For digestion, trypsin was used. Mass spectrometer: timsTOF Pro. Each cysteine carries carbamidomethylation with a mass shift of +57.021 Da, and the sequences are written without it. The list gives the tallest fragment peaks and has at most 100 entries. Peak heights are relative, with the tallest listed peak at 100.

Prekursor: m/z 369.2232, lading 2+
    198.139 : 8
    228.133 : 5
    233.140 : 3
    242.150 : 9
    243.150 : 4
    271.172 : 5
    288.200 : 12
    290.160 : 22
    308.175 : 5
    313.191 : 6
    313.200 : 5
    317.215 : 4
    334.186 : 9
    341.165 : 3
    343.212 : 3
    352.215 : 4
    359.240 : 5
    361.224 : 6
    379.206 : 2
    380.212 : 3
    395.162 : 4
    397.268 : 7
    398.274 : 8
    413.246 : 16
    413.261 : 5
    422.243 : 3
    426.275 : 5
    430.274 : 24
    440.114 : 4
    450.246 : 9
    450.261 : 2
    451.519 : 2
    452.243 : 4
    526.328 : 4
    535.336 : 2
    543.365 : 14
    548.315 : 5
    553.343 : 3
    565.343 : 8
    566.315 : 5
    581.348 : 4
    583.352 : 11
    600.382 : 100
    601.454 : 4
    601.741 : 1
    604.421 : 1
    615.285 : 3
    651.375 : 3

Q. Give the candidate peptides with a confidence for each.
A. {"HGLAALR": "high"}

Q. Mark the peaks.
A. 288.200 y2 | 359.240 y3 | 430.274 y4 | 543.365 y5 | 600.382 y6 | 308.175 b3 | 379.206 b4 | 450.246 b5 | 271.172 y2-NH3 | 413.246 y4-NH3 | 526.328 y5-NH3 | 583.352 y6-NH3 | 290.160 b3-H2O | 242.150 internal-GLA

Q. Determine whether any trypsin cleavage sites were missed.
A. None were missed.